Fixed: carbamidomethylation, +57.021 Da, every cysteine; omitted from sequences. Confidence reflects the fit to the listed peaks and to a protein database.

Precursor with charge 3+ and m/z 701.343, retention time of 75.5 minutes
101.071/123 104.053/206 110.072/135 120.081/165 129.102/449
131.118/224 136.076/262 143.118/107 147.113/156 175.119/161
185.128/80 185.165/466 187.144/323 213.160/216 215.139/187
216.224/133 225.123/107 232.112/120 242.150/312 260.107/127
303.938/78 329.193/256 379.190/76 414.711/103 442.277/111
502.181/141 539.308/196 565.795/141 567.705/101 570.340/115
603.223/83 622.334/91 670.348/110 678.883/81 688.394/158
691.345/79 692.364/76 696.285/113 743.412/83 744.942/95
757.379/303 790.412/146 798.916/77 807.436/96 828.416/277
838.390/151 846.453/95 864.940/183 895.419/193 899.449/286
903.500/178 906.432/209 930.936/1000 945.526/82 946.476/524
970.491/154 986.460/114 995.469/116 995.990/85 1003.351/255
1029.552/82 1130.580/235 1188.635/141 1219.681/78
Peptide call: LQANWNREEDEFQIPGR
Conf.: 0.99
PTMs: none | Formula: C91H136N28O30 | Backbone bonds with an ion: 8 of 16 | Protein: Spartin (Spart, Q8R1X6) | Protein positions: 335-351 | Organism: Mus musculus
Assigned peaks: 930.936 = y15(2+), 242.150 = b2, 329.193 = y3, 895.419 = y14(2+), 120.081 = immonium F, 175.119 = y1, 838.390 = y13(2+), 101.071 = immonium Q, 995.469 = b8-17, 570.340 = y5, 986.460 = y16-17(2+), 442.277 = y4, 225.123 = b2-17, 846.453 = y7
Likely co-fragmented peptide: DCADHFEQMAAASMHQVR/3 at m/z 701.96, with 539.308 = y4, 670.348 = y5, 757.379 = y6, 828.416 = y7, 899.449 = y8, 970.491 = y9

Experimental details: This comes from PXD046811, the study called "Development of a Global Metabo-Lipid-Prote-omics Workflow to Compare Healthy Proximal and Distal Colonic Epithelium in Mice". Origin (species): Mus musculus. Sample details: genotype: wild type; health: healthy. Protease: trypsin. Data were collected with HCD fragmentation on Q Exactive HF-X.